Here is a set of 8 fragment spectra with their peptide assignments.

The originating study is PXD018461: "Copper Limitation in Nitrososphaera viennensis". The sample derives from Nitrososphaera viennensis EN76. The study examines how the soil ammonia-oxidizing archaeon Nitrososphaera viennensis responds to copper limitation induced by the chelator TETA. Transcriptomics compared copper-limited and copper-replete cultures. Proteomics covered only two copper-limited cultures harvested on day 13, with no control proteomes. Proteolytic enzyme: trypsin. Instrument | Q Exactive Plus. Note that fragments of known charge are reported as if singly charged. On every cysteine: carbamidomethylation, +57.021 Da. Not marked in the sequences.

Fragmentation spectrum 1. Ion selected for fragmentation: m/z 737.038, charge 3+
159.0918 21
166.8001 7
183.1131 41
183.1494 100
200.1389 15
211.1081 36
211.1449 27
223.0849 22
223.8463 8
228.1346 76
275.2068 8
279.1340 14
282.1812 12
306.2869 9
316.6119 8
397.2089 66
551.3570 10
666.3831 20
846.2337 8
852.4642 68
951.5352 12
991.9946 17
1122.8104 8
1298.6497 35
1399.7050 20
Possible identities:
- LNPIADWTSEMVWDYIKK	high
Bonds covered: 8 of 17
From protein: Adenosine 5'-phosphosulfate reductase (NVIE_012560, A0A060HFV9)
Observed mass: 2208.092 Da
Peaks accounted for:
y2: 275.2068
y4: 551.3570
y5: 666.3831
y6: 852.4642
y7: 951.5352
y10: 1298.6497
y11: 1399.7050
b2: 228.1346
b2-NH3: 211.1081
a2: 200.1389
internal PI-CO: 183.1494
internal PI: 211.1449
internal PIA: 282.1812
internal PIAD: 397.2089
immonium W: 159.0918

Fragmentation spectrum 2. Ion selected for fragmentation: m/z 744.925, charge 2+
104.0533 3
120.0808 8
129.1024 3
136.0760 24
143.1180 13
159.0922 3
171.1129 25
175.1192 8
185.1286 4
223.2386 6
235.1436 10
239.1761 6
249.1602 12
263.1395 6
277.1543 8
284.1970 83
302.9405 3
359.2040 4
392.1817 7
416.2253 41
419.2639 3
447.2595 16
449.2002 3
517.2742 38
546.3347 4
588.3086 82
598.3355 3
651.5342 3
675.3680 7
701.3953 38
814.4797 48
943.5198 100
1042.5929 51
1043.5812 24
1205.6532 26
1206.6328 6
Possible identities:
- GLLYVELIATGPSR	very high
Bonds covered: 11 of 13
From protein: Putative peptidase M20 (NVIE_028190, A0A060HNP7)
Observed mass: 1487.835 Da
Peaks accounted for:
y1: 175.1192
y3: 359.2040
y4: 416.2253
y5: 517.2742
y6: 588.3086
y7: 701.3953
y8: 814.4797
y9: 943.5198
y10: 1042.5929
y11: 1205.6532
b2: 171.1129
b3: 284.1970
b4: 447.2595
b5: 546.3347
b6: 675.3680
a2: 143.1180
a4: 419.2639
internal IA: 185.1286
internal YV-CO: 235.1436
internal LY-CO: 249.1602
internal YV: 263.1395
internal LY: 277.1543
internal YVE: 392.1817
immonium Y: 136.0760

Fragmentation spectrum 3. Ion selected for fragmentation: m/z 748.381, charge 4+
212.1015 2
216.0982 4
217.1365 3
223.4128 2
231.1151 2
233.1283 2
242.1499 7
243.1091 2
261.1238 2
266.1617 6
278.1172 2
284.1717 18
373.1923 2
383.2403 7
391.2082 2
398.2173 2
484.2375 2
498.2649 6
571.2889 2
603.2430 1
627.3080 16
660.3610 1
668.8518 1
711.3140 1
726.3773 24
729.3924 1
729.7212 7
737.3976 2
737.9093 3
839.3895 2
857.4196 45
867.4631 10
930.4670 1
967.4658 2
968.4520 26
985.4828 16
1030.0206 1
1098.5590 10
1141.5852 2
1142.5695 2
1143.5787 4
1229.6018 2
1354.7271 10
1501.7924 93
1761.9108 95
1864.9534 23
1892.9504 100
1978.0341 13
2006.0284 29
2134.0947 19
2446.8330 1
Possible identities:
- FSRPVAGESGRPLFPYMLQMVEDVHK	high
Bonds covered: 12 of 25
From protein: Putative dihydroorotate dehydrogenase (NVIE_028390, A0A060HNR5)
Observed mass: 2989.495 Da
Peaks accounted for:
y2: 284.1717
y3: 383.2403
y4: 498.2649
y5: 627.3080
y6: 726.3773
y7: 857.4196
y8: 985.4828
y9: 1098.5590
y10: 1229.6018
b3: 391.2082
b13: 1354.7271
b14: 1501.7924
b16: 1761.9108
b17: 1892.9504
b18: 2006.0284
b19: 2134.0947
y2-H2O: 266.1617
y8-H2O: 967.4658
y8-NH3: 968.4520
y8-H2O++: 484.2375
b13-H2O++: 668.8518
a17: 1864.9534
a18: 1978.0341
internal MV: 231.1151
internal PY-CO: 233.1283
internal LQ: 242.1499
internal PY: 261.1238
internal MLQ: 373.1923
internal SGRP: 398.2173

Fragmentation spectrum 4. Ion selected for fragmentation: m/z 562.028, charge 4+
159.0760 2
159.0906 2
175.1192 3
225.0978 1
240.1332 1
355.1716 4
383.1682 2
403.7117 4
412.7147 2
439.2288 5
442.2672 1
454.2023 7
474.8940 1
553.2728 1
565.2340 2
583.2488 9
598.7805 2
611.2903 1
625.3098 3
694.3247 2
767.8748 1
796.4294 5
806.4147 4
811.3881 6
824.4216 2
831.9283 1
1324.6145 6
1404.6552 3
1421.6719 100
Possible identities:
- TGSHAEKIPQNRDWWYTR	very high
Bonds covered: 12 of 17
From protein: Small ribosomal subunit protein eS19 (rps19e, A0A060HNG4)
Observed mass: 2244.083 Da
Peaks accounted for:
y1: 175.1192
y3: 439.2288
y4: 625.3098
y5: 811.3881
y8++: 598.7805
y9: 1324.6145
y10: 1421.6719
y11++: 767.8748
y12++: 831.9283
b2: 159.0760
b4: 383.1682
b5: 454.2023
b6: 583.2488
b8: 824.4216
b8++: 412.7147
y10-NH3: 1404.6552
b6-H2O: 565.2340
b7-NH3: 694.3247
b8-H2O: 806.4147
b8-H2O++: 403.7117
a4: 355.1716
a8: 796.4294
internal SH: 225.0978
internal AEKI: 442.2672
internal PQNRD: 611.2903
immonium W: 159.0906

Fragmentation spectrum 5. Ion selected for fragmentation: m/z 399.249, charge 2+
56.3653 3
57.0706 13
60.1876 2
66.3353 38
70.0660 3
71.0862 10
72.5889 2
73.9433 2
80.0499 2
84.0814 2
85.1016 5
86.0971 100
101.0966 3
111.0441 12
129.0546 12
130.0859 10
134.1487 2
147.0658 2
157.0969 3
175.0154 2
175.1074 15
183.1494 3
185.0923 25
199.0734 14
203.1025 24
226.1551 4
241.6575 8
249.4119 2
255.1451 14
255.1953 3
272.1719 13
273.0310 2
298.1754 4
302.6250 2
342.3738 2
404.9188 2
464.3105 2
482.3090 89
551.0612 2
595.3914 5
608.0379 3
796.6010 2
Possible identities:
- TTIPIPR	high
Bonds covered: 3 of 6
From protein: Uncharacterized protein (NVIE_016740, A0A060HS03)
Observed mass: 796.483 Da
Peaks accounted for:
y2: 272.1719
y4: 482.3090
y4++: 241.6575
y5: 595.3914
b2: 203.1025
y2-NH3: 255.1451
b2-H2O: 185.0923
b3-H2O: 298.1754
a2: 175.1074
immonium P: 70.0660
immonium L/I: 86.0971

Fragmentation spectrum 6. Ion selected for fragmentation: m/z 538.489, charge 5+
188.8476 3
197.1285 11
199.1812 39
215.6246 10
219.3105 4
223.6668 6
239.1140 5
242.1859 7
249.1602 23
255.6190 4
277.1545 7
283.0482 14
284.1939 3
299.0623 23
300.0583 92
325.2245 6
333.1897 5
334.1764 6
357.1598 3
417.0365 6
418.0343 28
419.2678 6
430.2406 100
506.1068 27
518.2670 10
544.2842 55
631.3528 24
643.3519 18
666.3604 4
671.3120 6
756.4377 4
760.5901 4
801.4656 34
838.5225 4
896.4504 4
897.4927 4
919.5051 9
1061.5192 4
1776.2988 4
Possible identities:
- IIKPVCGEWVDDKTKYLVNPTGR	high
Bonds covered: 7 of 22
From protein: Methionine adenosyltransferase (metK, A0A060HM19)
Observed mass: 2687.409 Da
Peaks accounted for:
y3: 333.1897
y4: 430.2406
y4++: 215.6246
y5: 544.2842
y6: 643.3519
y7: 756.4377
y8: 919.5051
b8: 897.4927
a2: 199.1812
internal KPV: 325.2245
internal PVC: 357.1598

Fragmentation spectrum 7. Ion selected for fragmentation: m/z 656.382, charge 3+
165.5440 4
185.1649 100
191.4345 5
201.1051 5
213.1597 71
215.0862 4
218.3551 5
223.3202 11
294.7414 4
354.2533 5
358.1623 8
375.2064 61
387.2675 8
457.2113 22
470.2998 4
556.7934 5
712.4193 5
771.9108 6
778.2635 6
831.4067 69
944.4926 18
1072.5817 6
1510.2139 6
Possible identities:
- LVVLELDLKIPMIDPMK	high
Bonds covered: 6 of 16
From protein: Transcription initiation factor IIB (tfb3, A0A060HQM4)
Observed mass: 1966.124 Da
Peaks accounted for:
y3: 375.2064
y7: 831.4067
y8: 944.4926
y9: 1072.5817
y13++: 771.9108
b2: 213.1597
a2: 185.1649
internal ELD: 358.1623
internal PMID: 457.2113

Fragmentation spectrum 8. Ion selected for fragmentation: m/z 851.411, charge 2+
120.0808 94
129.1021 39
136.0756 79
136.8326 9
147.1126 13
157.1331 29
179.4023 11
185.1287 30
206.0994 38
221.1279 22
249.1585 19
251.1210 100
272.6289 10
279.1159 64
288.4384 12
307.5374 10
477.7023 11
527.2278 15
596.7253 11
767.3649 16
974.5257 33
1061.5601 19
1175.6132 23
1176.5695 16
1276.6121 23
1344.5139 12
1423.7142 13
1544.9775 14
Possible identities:
- MFFTNSGAESVEAALK	high
Bonds covered: 5 of 15
From protein: Acetylornithine and succinylornithine aminotransferase (argD1, A0A060HL43)
Observed mass: 1700.807 Da
Peaks accounted for:
y1: 147.1126
y10: 974.5257
y11: 1061.5601
y12: 1175.6132
y14: 1423.7142
b2: 279.1159
b4: 527.2278
y1-H2O: 129.1021
a2: 251.1210
internal AL-CO: 157.1331
internal AL: 185.1287
immonium F: 120.0808